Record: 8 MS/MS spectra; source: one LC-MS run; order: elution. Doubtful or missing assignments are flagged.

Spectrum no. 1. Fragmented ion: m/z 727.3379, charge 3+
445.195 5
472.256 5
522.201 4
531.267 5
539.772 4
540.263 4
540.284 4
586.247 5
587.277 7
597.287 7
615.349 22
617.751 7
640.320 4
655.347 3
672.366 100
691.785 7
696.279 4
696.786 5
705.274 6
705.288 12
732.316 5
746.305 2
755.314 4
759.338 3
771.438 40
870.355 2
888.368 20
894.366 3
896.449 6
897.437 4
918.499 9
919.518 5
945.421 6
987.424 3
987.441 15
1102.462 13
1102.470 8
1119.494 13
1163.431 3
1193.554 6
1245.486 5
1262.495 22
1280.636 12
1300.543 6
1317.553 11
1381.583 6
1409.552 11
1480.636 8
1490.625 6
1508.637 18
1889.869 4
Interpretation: GTK(cam)GADGDEVDC(cam)FVGPNLGSK
Chance of being right: 65%
Other contenders: none found
Fragment annotation: b5 (472.256) | int VDC(cam)F (522.201) | y10-NH3(2+) (531.267) | y10(2+) (539.772) | b6 (587.277) | y11(2+) (597.287) | y6 (615.349) | y7-NH3 (655.347) | y7 (672.366) | b13-H2O(2+) (696.279) | b13-NH3(2+) (696.786) | b13(2+) (705.288) | b14-NH3(2+) (746.305) | b8 (759.338) | y8 (771.438) | b9-H2O (870.355) | b9 (888.368) | y9 (918.499) | b18(2+) (945.421) | b10 (987.441) | b11 (1102.462) | y11 (1193.554) | b12-NH3 (1245.486) | b12 (1262.495) | b13 (1409.552) | a14 (1480.636) | b14-H2O (1490.625) | b14 (1508.637) | b18 (1889.869)

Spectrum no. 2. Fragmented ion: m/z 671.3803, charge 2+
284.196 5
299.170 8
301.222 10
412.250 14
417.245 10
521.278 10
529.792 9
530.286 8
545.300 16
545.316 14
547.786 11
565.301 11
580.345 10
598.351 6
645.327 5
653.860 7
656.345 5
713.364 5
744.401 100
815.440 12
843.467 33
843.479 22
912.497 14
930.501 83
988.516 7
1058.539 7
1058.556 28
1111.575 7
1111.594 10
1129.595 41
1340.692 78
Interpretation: LVAQSVAQQLER
Chance of being right: 99%
Other contenders: none found
Fragment annotation: b3 (284.196) | int VAQ (299.170) | b4 (412.250) | y3 (417.245) | y4 (545.300) | y10(2+) (565.301) | b6-H2O (580.345) | b6 (598.351) | y6 (744.401) | y7 (843.467) | y8-H2O (912.497) | y8 (930.501) | y9 (1058.556) | y10-H2O (1111.594) | y10 (1129.595)

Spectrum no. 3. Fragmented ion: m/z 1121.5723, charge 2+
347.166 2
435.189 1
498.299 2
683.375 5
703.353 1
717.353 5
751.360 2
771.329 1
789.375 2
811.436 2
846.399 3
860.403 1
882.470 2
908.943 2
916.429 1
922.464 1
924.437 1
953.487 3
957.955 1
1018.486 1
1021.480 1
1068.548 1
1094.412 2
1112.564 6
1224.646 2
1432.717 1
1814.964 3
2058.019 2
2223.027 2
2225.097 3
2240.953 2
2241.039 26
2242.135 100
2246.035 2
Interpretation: IAELAGQQAAGTLTAEQLEN(deam)GR
Chance of being right: 85%
Other contenders: none found
Fragment annotation: y3 (347.166) | b5 (498.299) | b7 (683.375) | y6 (717.353) | b8 (811.436) | y7 (846.399) | b9 (882.470) | y9 (1018.486) | precursor-H2O(2+) (1112.564) | b13 (1224.646) | y20 (2058.019) | precursor (2242.135)

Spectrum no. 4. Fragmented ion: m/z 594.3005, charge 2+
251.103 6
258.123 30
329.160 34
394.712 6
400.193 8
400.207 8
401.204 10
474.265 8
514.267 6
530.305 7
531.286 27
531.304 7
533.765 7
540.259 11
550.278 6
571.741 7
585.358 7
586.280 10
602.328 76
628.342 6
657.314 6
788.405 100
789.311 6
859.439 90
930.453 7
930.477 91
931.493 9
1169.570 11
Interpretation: AWAAWAGEIGR
Chance of being right: 99%
Other contenders: none found
Fragment annotation: b2 (258.123) | b3 (329.160) | y7(2+) (394.712) | b4 (400.193) | y4 (474.265) | y5-NH3 (514.267) | y5 (531.286) | y10-NH3(2+) (550.278) | b5 (586.280) | y6 (602.328) | b6 (657.314) | y7 (788.405) | y8 (859.439) | y9 (930.477)

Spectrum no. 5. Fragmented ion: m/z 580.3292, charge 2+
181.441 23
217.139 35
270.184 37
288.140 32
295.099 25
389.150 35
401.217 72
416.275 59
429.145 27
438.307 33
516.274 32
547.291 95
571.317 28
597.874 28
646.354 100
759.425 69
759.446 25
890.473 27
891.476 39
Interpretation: GVLMLVSIN(deam)GR
Chance of being right: 70%
Other contenders: none found
Fragment annotation: b3 (270.184) | b4 (401.217) | y5 (547.291) | precursor-H2O(2+) (571.317) | y6 (646.354) | y7 (759.446) | y8 (890.473)

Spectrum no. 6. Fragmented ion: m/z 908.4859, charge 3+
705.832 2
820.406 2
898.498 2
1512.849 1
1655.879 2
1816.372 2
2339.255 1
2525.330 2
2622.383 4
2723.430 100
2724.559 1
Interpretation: TPN(deam)ASIEQLLQQASQSKPEEAALLR
Chance of being right: 30%
Other contenders: TPNASIEQLLQQASQSKPEEAALLR picked at isotope +1 (prob. 25%)
The 1 Da shift has two readings: isotope or deamidation.
Fragment annotation for the first candidate: y8 (898.498) | y15 (1655.879) | y21 (2339.255) | y23 (2525.330) | y24 (2622.383) | precursor (2723.430)

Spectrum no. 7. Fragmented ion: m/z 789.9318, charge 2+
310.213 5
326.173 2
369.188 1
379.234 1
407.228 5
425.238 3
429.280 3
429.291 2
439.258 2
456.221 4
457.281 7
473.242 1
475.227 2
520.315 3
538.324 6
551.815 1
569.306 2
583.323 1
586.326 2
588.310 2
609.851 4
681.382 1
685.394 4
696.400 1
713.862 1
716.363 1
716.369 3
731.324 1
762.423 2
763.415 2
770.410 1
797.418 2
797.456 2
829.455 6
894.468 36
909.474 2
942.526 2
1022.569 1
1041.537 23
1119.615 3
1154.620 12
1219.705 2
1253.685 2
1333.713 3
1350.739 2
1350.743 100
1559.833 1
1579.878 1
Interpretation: EVPVIFPDLISHVN
Chance of being right: 99%
Other contenders: none found
Fragment annotation: int PVI (310.213) | b3 (326.173) | y3 (369.188) | b4-H2O (407.228) | b4 (425.238) | int PDLI (439.258) | y4 (456.221) | int PVIF (457.281) | int IFPD (473.242) | b5-H2O (520.315) | b5 (538.324) | y5 (569.306) | b6 (685.394) | y7 (797.418) | y8 (894.468) | y9 (1041.537) | y10 (1154.620) | y11 (1253.685) | y12-NH3 (1333.713) | y12 (1350.743)

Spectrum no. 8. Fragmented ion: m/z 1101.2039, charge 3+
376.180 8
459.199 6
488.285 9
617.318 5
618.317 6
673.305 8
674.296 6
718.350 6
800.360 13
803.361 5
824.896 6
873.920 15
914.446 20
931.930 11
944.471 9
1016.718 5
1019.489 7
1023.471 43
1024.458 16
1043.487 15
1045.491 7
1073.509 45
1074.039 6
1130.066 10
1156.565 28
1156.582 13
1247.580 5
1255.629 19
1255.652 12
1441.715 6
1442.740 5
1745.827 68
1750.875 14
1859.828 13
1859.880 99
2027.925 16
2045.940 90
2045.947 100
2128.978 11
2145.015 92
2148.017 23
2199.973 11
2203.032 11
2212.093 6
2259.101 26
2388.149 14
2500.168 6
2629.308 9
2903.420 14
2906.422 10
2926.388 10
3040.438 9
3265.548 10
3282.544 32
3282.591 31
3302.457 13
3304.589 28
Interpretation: SEEIDVQLEIVWNPVDSTSSQQQAELNNK picked at isotope +1
Chance of being right: 90%
Other contenders: none found
Fragment annotation: y4 (488.285) | y5 (617.318) | y5+i (618.317) | b6 (673.305) | y15(2+) (824.896) | b8 (914.446) | y8 (944.471) | y18(2+) (1023.471) | b9 (1043.487) | b10 (1156.565) | b11 (1255.652) | b12 (1441.715) | y16 (1745.827) | y17 (1859.880) | y18-H2O (2027.925) | y18 (2045.947) | y19 (2145.015) | b26 (2926.388) | b27 (3040.438)

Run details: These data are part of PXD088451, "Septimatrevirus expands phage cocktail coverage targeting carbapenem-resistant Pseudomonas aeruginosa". Septimatrevirus and Pbunavirus phages were isolated and characterized for host range against carbapenem-resistant Pseudomonas aeruginosa, cytotoxicity and cocktail stability. Proteomics was used to characterize a purified phage preparation (virion proteins); a single run is deposited. Protease used: trypsin. The instrument was timsTOF HT.